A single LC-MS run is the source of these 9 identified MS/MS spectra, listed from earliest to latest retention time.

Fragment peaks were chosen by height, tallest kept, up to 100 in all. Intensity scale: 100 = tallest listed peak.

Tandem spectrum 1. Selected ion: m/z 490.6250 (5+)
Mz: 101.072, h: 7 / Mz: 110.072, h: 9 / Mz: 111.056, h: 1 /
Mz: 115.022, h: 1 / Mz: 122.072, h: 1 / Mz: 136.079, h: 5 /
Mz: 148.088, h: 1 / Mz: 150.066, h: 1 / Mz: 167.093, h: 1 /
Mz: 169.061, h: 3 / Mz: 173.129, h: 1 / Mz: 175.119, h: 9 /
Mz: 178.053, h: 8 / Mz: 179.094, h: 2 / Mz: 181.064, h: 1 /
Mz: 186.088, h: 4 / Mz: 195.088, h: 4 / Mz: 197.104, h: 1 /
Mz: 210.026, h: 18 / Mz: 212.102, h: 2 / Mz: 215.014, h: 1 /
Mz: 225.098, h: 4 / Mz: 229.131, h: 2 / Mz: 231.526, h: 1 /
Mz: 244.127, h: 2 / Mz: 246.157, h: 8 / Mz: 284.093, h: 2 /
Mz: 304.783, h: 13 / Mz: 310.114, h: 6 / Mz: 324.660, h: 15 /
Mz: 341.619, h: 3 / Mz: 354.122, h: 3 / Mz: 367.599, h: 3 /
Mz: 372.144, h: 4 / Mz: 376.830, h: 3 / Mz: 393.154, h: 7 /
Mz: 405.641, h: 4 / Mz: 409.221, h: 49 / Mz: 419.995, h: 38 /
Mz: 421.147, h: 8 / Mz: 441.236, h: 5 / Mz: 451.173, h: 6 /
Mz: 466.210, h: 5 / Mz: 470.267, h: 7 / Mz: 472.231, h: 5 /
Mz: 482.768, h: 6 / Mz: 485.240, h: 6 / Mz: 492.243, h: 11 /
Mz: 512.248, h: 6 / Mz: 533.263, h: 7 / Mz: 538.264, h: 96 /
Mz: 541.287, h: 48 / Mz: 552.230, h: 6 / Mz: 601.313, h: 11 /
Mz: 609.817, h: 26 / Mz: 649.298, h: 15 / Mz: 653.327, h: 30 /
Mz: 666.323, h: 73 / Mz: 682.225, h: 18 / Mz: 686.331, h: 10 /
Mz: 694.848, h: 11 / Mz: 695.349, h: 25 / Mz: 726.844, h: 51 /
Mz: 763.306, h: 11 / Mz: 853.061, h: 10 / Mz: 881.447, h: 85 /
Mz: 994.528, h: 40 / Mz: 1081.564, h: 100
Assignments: 175.119: y1 +R | 246.157: y2 +A | 409.221: y3 +Y | 538.264: y4 +E | 666.323: y5 +Q | 881.447: y7 +SK | 994.528: y8 +L | 1081.564: y9 +S | 541.287: y9++ | 609.817: y10++ +H | 653.327: y11++ +S | 726.844: y12++ +M[Oxidation] | 649.298: y5-NH3 | 324.660: y5-H2O++ | 694.848: y12-CH4SO++ | 111.056: b2-H2O | 405.641: b8-NH3++ | 101.072: a2 | 229.131: a3 | 167.093: internal GH-CO | 186.088: internal GQ | 195.088: internal GH | 197.104: internal SH-CO | 225.098: internal SH | 310.114: internal DGH | 110.072: H immonium
Top candidate: AGQDGHM[Oxidation]NAVM[Oxidation]SHSLSKQEYAR, 99%

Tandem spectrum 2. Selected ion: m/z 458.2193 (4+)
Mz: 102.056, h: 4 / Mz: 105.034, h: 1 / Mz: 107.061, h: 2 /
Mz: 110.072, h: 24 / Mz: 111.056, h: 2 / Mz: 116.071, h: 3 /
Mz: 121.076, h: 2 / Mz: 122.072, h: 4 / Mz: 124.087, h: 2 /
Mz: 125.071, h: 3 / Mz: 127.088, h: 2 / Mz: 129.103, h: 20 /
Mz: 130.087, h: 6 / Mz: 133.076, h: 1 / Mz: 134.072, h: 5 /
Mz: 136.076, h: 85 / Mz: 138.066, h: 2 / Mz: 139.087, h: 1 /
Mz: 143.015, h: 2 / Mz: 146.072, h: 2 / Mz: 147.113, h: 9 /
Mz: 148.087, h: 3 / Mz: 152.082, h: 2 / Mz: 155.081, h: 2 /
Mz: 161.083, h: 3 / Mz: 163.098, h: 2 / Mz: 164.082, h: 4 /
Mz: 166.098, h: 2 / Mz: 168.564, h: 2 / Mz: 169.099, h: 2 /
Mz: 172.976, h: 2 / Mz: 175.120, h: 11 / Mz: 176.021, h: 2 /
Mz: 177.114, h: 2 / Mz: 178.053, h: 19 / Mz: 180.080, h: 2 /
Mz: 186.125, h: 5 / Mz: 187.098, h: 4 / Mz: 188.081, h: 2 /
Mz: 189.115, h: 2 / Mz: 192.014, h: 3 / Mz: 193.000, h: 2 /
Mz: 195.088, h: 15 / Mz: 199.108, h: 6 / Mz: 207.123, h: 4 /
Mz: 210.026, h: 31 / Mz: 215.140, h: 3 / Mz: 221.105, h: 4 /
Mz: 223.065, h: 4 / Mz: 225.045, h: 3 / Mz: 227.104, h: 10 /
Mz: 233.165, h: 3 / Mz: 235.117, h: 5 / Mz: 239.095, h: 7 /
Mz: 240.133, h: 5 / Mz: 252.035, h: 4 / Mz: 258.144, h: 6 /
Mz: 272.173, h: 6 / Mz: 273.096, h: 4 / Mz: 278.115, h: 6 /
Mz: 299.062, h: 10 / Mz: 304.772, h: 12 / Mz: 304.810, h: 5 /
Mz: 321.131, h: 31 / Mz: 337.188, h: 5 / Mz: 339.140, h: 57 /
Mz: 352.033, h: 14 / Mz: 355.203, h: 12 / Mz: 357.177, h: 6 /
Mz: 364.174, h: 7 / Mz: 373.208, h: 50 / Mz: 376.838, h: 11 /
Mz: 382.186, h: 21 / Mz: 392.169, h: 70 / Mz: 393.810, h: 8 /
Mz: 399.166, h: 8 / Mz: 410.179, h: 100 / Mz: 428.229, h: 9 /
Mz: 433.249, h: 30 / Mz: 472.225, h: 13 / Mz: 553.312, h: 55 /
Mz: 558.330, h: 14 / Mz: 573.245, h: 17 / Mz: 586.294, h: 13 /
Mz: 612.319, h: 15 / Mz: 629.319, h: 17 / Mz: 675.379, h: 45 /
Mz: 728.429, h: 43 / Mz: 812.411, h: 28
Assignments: 147.113: y1 +K | 373.208: y3 +PE | 558.330: y5 +GK | 728.429: y7 +GL | 433.249: y8++ +H | 629.319: y11++ +NYD | 195.088: b2 +HG | 339.140: b4 +GS | 410.179: b5 +A | 573.245: b6 +Y | 129.103: y1-H2O | 130.087: y1-NH3 | 258.144: y2-H2O | 355.203: y3-H2O | 321.131: b4-H2O | 392.169: b5-H2O | 278.115: b6-H2O++ | 382.186: a5 | 186.125: internal GK | 199.108: internal PE-CO | 227.104: internal PE | 102.056: E immonium | 110.072: H immonium | 136.076: Y immonium
Top candidate: HGGSAYNYDHGLGKPEK, 99%

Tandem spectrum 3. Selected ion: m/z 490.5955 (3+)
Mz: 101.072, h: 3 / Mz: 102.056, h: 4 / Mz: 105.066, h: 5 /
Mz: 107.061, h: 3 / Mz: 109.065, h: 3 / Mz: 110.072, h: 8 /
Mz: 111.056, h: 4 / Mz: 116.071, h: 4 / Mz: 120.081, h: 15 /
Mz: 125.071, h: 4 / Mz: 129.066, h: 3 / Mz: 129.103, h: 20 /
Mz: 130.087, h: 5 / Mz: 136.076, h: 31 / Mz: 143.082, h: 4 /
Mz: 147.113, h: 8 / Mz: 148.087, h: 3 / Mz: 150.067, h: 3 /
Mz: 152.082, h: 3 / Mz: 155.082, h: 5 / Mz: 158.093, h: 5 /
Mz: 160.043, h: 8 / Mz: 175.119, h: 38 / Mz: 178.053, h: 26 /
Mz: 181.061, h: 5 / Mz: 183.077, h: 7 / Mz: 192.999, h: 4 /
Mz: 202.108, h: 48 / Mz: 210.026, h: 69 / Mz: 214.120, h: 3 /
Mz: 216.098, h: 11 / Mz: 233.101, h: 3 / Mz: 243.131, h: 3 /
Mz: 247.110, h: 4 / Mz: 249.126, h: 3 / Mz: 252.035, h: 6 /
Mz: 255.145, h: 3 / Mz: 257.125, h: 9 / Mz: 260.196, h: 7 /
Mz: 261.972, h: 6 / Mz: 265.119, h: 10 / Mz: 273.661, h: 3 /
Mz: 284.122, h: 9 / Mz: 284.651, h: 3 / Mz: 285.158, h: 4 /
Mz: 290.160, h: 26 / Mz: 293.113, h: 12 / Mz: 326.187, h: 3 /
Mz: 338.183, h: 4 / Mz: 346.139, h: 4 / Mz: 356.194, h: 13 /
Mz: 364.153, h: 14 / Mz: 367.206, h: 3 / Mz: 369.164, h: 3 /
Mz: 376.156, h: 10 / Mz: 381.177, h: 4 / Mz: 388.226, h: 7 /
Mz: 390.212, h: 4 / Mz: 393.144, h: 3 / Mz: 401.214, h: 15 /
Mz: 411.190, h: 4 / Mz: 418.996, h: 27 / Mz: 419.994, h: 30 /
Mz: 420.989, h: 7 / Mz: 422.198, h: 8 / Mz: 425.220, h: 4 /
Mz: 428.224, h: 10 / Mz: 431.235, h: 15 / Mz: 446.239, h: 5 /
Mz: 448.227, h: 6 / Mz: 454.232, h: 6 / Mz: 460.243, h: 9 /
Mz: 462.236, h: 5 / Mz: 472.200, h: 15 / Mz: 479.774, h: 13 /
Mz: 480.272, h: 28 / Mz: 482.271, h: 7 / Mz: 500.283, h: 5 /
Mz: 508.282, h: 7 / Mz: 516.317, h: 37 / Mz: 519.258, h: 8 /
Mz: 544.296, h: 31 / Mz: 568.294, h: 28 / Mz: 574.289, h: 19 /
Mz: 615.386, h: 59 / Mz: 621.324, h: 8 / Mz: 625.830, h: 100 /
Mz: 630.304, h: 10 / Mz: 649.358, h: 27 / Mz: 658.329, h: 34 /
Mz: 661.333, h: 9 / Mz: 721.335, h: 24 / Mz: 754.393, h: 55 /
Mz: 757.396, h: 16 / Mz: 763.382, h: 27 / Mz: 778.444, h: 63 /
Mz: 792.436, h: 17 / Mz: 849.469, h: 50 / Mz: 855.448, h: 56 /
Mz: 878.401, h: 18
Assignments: 175.119: y1 +R | 431.235: y4 +GAQ | 568.294: y5 +H | 284.651: y5++ | 754.393: y7 +SV | 855.448: y8 +T | 428.224: y8++ | 158.093: y1-NH3 | 101.072: Q immonium | 102.056: E immonium | 110.072: H immonium
Top candidate: TVETALTSVHGAQR, 90%

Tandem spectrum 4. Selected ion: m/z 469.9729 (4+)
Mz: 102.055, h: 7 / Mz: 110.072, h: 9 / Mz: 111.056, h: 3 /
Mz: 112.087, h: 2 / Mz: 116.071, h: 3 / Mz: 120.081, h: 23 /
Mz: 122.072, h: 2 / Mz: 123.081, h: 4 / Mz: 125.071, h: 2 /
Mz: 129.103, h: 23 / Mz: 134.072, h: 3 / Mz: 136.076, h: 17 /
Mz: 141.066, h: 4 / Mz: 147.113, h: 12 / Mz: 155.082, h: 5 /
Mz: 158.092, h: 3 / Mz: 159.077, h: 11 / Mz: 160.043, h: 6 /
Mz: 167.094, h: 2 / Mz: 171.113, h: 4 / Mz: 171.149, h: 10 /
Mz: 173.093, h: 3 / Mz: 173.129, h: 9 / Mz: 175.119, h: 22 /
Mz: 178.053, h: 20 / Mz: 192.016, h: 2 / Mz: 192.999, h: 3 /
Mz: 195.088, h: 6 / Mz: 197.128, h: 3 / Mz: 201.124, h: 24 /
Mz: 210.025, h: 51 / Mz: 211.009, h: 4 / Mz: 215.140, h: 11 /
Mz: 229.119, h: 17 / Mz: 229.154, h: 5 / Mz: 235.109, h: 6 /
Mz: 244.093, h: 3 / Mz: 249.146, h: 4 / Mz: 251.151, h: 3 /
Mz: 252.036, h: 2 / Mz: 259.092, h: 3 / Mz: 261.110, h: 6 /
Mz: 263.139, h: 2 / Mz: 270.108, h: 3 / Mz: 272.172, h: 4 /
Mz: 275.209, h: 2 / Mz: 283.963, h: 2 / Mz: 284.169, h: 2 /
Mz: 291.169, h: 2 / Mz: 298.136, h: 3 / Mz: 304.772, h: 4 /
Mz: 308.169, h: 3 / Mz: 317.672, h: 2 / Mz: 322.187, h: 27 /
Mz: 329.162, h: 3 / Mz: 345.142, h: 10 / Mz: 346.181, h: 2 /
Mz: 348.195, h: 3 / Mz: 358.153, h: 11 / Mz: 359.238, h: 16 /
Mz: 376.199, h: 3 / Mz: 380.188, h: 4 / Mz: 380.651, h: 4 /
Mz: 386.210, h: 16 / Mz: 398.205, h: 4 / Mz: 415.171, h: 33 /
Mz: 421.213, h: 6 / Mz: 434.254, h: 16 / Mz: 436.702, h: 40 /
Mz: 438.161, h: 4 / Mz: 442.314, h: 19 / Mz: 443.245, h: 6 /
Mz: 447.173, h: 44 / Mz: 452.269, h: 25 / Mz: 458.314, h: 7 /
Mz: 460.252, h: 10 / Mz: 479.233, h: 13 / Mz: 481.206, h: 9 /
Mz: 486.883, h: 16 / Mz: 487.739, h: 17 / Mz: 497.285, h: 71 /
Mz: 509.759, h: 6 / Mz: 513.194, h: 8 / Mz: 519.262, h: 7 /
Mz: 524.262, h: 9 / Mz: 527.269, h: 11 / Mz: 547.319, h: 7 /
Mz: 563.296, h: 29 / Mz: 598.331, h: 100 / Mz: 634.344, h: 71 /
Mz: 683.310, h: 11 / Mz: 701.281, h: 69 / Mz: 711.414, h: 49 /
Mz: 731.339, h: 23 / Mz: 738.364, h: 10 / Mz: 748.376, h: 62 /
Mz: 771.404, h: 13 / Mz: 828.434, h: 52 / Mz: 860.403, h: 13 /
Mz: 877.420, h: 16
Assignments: 147.113: y1 +K | 275.209: y2 +K | 547.319: y5 +NSA | 634.344: y6 +S | 771.404: y7 +H | 386.210: y7++ | 828.434: y8 +G | 731.339: y13++ | 129.103: y1-H2O | 527.269: y10-NH3++ | 270.108: b3-H2O | 513.194: b5-H2O | 159.077: a2 | 102.055: E immonium | 110.072: H immonium | 120.081: F immonium
Top candidate: DATQDFEEIGHSNSAKK, 90%

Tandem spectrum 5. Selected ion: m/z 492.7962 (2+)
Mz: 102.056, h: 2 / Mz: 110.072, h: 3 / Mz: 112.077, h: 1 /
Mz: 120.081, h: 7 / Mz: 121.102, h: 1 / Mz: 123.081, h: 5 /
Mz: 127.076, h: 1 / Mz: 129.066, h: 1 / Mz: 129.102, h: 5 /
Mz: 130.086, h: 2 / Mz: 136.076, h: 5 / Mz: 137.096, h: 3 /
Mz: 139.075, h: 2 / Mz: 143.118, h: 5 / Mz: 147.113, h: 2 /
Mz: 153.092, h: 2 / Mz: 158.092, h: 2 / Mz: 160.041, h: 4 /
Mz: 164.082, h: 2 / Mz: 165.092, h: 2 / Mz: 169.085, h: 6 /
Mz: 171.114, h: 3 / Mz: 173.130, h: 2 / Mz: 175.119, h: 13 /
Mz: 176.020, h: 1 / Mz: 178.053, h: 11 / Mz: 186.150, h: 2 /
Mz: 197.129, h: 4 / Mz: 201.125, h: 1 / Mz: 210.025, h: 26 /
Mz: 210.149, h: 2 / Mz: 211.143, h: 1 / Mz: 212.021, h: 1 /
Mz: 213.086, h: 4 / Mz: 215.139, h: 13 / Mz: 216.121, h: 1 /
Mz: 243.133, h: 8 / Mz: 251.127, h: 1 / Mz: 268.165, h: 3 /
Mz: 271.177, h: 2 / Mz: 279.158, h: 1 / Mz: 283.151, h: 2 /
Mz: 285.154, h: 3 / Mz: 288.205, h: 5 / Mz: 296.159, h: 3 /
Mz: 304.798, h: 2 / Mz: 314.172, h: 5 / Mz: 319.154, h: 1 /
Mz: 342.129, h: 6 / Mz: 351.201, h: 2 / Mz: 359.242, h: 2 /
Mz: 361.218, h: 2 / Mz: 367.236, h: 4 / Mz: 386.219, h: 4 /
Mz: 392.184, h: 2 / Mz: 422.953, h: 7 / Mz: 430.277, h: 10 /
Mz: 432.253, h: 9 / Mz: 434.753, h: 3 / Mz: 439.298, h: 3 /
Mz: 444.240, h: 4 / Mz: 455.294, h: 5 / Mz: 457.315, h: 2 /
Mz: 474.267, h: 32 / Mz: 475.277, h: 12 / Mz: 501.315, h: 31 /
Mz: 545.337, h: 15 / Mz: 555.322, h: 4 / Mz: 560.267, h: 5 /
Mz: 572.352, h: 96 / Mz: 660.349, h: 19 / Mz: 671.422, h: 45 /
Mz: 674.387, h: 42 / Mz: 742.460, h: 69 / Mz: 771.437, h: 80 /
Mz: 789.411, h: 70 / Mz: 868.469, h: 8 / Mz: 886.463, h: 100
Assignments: 175.119: y1 +R | 288.205: y2 +L | 359.242: y3 +A | 430.277: y4 +A | 501.315: y5 +A | 572.352: y6 +A | 671.422: y7 +V | 742.460: y8 +A | 243.133: b2 +EL | 314.172: b3 +A | 158.092: y1-NH3 | 271.177: y2-NH3 | 296.159: b3-H2O | 102.056: a1 | 215.139: a2 | 285.154: internal AAAA
Top candidate: ELAVAAAALR, 99%

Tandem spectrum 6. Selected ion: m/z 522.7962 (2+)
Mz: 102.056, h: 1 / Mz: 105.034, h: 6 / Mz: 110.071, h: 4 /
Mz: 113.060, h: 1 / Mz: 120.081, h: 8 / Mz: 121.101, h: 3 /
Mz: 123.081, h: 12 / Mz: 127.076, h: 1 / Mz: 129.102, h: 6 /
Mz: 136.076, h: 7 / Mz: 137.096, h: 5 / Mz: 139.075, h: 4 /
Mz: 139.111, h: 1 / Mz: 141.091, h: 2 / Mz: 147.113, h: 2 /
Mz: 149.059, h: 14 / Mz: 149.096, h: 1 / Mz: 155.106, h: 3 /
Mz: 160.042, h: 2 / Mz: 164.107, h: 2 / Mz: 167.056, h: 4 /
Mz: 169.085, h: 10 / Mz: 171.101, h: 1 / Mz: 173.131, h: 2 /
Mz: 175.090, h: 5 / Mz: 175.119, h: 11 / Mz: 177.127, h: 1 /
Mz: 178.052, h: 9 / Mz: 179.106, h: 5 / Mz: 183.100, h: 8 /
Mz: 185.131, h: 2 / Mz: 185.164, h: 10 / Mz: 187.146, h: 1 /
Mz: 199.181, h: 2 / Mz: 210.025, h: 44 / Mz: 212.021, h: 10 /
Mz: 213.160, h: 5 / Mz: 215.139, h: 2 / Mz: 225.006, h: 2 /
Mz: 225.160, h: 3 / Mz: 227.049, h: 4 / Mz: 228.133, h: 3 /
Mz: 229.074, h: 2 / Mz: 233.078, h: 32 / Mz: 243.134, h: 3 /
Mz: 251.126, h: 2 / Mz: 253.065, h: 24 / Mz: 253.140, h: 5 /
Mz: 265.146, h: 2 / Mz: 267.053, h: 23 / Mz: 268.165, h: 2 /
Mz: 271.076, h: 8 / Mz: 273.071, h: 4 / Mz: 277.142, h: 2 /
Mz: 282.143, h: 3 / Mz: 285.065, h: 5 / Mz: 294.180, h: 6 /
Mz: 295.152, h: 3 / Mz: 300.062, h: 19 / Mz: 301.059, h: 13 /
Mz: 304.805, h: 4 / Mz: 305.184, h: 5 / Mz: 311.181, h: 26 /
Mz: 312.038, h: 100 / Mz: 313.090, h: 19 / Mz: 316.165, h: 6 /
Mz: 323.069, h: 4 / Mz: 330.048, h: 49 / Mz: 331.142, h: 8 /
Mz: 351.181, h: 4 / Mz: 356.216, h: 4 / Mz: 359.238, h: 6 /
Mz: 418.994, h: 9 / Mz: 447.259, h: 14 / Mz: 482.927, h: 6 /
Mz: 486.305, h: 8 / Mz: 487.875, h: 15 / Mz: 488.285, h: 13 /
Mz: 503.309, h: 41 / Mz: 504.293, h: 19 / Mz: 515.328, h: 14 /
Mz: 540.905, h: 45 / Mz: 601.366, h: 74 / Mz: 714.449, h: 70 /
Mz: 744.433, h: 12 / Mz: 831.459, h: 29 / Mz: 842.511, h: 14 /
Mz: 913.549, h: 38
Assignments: 175.119: y1 +R | 359.238: y3 +LA | 488.285: y4 +E | 601.366: y5 +L | 714.449: y6 +I | 842.511: y7 +Q | 913.549: y8 +A | 331.142: b3 +MAQ | 175.090: a2 | 356.216: internal ILE | 102.056: E immonium
Top candidate: MAQILELAR, 99%

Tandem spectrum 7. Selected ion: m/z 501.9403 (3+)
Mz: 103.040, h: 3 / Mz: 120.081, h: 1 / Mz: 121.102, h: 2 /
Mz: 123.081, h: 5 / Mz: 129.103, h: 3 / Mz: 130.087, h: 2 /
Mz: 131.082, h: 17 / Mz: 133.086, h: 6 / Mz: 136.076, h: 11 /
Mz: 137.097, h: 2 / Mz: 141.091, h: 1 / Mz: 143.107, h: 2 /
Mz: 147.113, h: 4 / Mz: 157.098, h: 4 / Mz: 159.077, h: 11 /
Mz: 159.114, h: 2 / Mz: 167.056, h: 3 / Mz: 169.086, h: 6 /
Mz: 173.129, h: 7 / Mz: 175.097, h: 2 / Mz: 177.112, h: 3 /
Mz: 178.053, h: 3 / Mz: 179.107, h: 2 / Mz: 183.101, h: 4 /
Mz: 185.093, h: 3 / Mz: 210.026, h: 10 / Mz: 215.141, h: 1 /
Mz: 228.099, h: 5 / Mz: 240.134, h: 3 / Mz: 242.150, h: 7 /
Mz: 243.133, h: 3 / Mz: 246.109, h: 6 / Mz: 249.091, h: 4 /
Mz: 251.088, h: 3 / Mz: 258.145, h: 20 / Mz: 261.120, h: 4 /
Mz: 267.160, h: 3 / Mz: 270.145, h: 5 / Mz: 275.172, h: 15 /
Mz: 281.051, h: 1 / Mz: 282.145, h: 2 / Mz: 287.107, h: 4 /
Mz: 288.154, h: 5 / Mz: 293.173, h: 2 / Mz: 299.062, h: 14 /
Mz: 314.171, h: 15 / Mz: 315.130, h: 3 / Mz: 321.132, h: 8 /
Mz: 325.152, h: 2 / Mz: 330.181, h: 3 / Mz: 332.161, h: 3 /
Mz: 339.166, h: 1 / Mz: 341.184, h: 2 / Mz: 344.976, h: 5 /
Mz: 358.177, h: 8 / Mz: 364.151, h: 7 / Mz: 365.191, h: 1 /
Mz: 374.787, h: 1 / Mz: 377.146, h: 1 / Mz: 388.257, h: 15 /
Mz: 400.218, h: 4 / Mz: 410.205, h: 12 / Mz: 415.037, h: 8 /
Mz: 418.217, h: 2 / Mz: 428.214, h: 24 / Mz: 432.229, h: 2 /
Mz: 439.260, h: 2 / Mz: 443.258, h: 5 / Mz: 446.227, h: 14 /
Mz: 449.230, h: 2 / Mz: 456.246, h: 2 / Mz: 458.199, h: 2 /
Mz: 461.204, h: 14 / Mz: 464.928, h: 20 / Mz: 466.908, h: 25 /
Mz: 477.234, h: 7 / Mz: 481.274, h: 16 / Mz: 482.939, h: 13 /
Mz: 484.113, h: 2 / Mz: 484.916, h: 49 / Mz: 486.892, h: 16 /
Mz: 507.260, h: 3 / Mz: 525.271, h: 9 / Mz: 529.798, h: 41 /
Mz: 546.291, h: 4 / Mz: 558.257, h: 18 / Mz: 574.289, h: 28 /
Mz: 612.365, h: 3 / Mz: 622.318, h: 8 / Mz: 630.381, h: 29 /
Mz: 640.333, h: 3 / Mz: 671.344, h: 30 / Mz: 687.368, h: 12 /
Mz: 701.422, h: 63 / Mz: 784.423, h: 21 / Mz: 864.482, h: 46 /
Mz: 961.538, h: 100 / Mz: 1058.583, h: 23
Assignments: 147.113: y1 +K | 275.172: y2 +Q | 388.257: y3 +I | 630.381: y5 +EL | 701.422: y6 +A | 864.482: y7 +Y | 961.538: y8 +P | 481.274: y8++ | 1058.583: y9 +P | 529.798: y9++ | 159.077: b2 +SA | 246.109: b3 +S | 446.227: b5 +LS | 640.333: b7 +PP | 129.103: y1-H2O | 130.087: y1-NH3 | 258.145: y2-NH3 | 228.099: b3-H2O | 341.184: b4-H2O | 428.214: b5-H2O | 525.271: b6-H2O | 622.318: b7-H2O | 131.082: a2 | 157.098: internal SP-CO | 185.093: internal SP | 215.141: internal EL-CO | 242.150: internal IQ | 243.133: internal EL | 270.145: internal SLS-H2O | 282.145: internal SPP | 288.154: internal SLS | 314.171: internal AEL | 332.161: internal PYA | 358.177: internal PPY | 364.151: internal YAE | 461.204: internal PYAE | 477.234: internal YAEL | 558.257: internal PPYAE | 574.289: internal PYAEL | 671.344: internal PPYAEL | 136.076: Y immonium
Top candidate: SASLSPPYAELIQK, 99%

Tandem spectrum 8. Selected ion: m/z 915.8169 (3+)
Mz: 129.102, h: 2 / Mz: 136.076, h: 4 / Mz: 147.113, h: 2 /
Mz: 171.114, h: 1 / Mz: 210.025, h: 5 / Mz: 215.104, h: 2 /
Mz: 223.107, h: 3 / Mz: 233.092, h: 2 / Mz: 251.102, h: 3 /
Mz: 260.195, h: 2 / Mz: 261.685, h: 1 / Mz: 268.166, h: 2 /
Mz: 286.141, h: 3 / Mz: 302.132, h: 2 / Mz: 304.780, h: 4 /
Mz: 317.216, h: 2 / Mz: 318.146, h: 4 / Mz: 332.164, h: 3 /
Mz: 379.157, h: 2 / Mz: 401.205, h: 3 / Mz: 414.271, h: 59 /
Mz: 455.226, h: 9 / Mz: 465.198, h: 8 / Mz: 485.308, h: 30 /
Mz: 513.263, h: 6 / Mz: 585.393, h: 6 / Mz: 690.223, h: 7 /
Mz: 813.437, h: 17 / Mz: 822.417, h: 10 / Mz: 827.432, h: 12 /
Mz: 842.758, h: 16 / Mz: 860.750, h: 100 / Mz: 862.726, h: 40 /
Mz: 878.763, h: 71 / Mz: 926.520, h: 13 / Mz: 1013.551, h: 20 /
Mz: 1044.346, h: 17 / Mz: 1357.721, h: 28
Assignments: 147.113: y1 +K | 260.195: y2 +I | 317.216: y3 +G | 414.271: y4 +P | 485.308: y5 +A | 813.437: y8 +NDV | 926.520: y9 +I | 1013.551: y10 +S | 1357.721: y14 | 251.102: b2 +YS | 465.198: b4 +VD | 129.102: y1-H2O | 233.092: b2-H2O | 332.164: b3-H2O | 822.417: b16-H2O++ | 223.107: a2 | 268.166: internal VAP | 302.132: internal SVD | 136.076: Y immonium
Top candidate: YSVDVALSPDNKVTATASINDVAPGIK, 90%

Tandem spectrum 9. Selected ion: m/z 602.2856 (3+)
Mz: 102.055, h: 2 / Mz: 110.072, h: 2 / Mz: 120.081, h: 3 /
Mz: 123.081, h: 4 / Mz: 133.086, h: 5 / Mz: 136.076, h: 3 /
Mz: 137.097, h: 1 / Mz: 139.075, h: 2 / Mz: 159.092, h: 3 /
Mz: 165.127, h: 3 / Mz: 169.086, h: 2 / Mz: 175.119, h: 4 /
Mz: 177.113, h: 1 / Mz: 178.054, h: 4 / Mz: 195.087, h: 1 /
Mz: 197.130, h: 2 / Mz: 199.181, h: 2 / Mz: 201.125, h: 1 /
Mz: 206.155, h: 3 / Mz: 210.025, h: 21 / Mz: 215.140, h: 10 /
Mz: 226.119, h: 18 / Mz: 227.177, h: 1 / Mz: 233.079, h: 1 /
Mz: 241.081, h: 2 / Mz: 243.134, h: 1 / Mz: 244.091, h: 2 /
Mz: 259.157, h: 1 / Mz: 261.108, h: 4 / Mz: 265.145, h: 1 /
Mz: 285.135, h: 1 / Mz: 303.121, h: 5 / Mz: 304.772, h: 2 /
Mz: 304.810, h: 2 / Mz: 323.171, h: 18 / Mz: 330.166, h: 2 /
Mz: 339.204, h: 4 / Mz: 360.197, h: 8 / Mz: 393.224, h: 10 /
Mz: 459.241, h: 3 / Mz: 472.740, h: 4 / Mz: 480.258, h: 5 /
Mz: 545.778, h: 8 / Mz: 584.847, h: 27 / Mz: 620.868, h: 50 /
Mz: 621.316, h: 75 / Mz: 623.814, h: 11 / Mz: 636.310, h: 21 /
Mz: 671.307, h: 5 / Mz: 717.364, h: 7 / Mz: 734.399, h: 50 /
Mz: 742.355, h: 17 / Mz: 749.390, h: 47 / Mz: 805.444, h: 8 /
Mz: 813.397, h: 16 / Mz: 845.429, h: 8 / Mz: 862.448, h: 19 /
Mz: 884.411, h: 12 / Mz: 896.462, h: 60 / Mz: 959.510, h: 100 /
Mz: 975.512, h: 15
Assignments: 360.197: y3 +QRG | 636.310: y5 +FE | 749.390: y6 +L | 896.462: y7 +F | 545.778: y9++ +GH | 623.814: y11++ +GV | 244.091: b3 +GGE | 102.055: E immonium | 110.072: H immonium | 120.081: F immonium | 159.092: W immonium
Top candidate: GGEEWGVGHFLFEQRG, 90%

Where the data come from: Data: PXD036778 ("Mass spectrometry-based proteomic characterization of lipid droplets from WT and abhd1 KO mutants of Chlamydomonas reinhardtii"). Sample organism: Chlamydomonas reinhardtii. Sample conditions: material: isolated lipid droplets; treatment: nitrogen starvation; genotype: abhd1-2 knockout. Digestion of the proteins employed trypsin. Analysis was carried out on Q Exactive HF.